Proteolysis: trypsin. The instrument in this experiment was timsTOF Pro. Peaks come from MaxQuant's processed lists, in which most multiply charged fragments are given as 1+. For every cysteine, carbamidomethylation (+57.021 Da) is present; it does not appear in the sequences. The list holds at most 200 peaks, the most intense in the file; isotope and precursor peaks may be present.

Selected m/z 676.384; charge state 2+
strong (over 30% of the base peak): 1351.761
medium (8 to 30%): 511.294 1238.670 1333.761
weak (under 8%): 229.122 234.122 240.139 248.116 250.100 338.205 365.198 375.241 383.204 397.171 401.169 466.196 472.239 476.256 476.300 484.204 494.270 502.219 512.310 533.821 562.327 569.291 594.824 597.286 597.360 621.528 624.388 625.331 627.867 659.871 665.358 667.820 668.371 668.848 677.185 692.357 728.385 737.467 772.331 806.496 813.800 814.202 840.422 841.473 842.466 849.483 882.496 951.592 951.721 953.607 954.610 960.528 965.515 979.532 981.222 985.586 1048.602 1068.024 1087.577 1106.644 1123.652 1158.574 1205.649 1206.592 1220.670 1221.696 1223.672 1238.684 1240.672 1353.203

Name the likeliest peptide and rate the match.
{"LDGDK(+86.04)LIHVQK": 0.90}

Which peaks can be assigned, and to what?
229.122 (b2), 401.169 (b4), 476.300 (y7++), 494.270 (y4-NH3), 511.294 (y4), 533.821 (y8++), 562.327 (y9++), 594.824 (b10-NH3++), 597.286 (b5-H2O), 624.388 (y5), 728.385 (b6), 737.467 (y6), 841.473 (b7), 951.592 (y7), 960.528 (b8-H2O), 1048.602 (y8-H2O), 1123.652 (y9), 1205.649 (b10), 1220.670 (y10-H2O), 1238.670 (y10), 1351.761 (precursor)

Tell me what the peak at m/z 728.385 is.
Ion b6 is the peak at m/z 728.385: the first 6 residues (LDGDKL), charge 1+.

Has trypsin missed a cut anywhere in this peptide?
Zero missed sites.

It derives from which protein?
Fatty acid-binding protein, brain (Fabp7, P51880), residues 87 to 97.

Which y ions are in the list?
y4, y5, y6, y7, y8, y9 and y10.